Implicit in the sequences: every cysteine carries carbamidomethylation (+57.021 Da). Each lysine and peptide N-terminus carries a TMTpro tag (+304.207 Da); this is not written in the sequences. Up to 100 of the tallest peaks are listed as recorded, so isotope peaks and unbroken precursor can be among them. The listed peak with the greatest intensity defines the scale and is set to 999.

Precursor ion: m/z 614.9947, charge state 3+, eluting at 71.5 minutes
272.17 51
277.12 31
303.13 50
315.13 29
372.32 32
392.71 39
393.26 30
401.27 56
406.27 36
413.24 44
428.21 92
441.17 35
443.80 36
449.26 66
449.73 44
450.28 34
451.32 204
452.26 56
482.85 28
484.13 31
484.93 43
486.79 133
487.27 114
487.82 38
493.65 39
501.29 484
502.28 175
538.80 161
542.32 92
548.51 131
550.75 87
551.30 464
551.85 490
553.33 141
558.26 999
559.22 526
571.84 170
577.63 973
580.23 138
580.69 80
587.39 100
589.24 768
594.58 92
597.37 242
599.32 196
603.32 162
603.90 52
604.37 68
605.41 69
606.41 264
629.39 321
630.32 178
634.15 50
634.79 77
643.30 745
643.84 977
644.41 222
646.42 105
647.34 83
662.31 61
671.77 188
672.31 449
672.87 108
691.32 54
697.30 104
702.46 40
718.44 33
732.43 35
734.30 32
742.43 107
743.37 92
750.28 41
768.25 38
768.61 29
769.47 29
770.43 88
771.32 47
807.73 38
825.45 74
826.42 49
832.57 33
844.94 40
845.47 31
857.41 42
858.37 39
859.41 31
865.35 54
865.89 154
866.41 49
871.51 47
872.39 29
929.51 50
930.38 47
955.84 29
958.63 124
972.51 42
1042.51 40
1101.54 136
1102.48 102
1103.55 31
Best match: TFSQGFEIAGPTQR (90%)
Formula: C76[13C]7H128N20[15N]2O25; Calculated mass: 1841.9597 Da; Precursor mass error: +1.4 ppm; Explained intensity: 32%; Source protein: Putative cytochrome P450 hydroxylase (KY5_0655c, A0A291Q2C3)
Fragment annotation: 303.13 [y2], 406.27 [b1], 501.29 [y4], 502.28 [y4+i], 542.32 [b7-H2O^2], 551.30 [b7^2], 553.33 [b2], 558.26 [y5], 629.39 [y6], 643.30 [b9^2], 672.31 [b10^2], 742.43 [y7], 825.45 [b5], 826.42 [b5+i], 871.51 [y8], 872.39 [y8+i], 972.51 [b6], 1101.54 [b7], 1102.48 [b7+i]

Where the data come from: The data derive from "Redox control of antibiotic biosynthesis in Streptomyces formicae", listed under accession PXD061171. Species sampled: Streptomyces formicae. Sample details: material: whole-cell biomass; medium: SFM agar; time: 5 days growth. The protease used was trypsin. Fragmentation was carried out by CID, with Orbitrap Eclipse as the instrument. Fragments were measured at unit resolution, so match them within 0.5 m/z.